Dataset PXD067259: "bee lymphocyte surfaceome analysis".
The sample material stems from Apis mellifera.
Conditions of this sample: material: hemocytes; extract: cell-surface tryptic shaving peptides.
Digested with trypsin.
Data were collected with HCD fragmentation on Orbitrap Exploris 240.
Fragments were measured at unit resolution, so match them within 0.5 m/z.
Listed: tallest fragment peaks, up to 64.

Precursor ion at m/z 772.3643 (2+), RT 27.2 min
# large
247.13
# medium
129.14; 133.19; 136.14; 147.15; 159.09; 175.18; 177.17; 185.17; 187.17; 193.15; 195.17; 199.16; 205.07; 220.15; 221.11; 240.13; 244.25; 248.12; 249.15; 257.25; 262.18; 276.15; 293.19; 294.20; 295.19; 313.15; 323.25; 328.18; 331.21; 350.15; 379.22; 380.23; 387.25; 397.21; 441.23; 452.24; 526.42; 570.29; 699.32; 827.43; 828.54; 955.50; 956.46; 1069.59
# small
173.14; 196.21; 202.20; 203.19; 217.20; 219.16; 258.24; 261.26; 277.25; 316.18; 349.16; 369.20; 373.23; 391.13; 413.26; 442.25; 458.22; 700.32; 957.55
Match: GHVFEEQQIAGTPM (prob. 0.99)
Modifications: none | Elemental formula: C67H102N18O22S | Calculated monoisotopic mass: 1542.7137 Da | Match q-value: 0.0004 | Protein match: Translation elongation factor 2 isoform X1 (409167, A0A7M7IFF9) | Protein positions: 754-767 | Taxon: Apis mellifera
Fragment annotation:
mz,ion
247.13,y2
294.20,b3
195.17,b2
177.17,b2-18
441.23,b4
570.29,b5
955.50,b8
699.32,b6
387.25,y4-18
276.15,b3-18
413.26,a4
458.22,y5-18